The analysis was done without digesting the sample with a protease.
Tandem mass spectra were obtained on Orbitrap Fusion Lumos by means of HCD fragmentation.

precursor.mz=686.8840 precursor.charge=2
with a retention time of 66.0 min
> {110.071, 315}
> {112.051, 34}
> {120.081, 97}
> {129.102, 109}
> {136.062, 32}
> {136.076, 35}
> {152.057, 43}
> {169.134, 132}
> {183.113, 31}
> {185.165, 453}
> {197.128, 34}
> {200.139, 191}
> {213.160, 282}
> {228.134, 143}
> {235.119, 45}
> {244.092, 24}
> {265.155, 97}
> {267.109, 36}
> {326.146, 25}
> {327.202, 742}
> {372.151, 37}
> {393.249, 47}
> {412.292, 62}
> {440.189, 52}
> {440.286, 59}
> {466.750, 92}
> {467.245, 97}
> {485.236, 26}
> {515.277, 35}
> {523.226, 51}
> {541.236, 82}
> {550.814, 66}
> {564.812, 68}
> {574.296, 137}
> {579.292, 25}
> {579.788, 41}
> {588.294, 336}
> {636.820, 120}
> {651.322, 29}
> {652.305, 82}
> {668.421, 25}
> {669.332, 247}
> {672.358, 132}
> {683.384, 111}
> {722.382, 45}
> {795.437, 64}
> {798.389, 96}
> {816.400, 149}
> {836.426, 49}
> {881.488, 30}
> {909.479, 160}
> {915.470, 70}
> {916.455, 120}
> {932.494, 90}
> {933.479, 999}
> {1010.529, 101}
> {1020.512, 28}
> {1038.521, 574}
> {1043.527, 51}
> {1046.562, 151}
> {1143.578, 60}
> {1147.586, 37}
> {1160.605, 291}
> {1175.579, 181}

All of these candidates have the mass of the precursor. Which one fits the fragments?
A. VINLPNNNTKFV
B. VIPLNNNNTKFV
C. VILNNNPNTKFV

Candidate A.

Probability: 0.99
Fragment annotation:
| m/z | ion |
|---|---|
| 933.479 | y8+ |
| 327.202 | b3+ |
| 185.165 | a2+ |
| 1160.605 | y10+ |
| 213.160 | b2+ |
| 669.332 | internal-PNNNTK |
| 200.139 | internal-IN-CO |
| 1046.562 | y9+ |
| 228.134 | internal-IN |
| 916.455 | y8-NH3+ |
| 467.245 | y8++ |
| 265.155 | y2+ |
| 120.081 | immonium F |
| 541.236 | internal-PNNNT |
| 915.470 | y8-H2O+ |
| 412.292 | a4+ |
| 1143.578 | y10-NH3+ |
| 440.286 | b4+ |
| 440.189 | internal-PNNN |
| 836.426 | y7+ |
| 393.249 | y3+ |
| 722.382 | y6+ |
| 515.277 | y9-NH3++ |
| 326.146 | internal-PNN |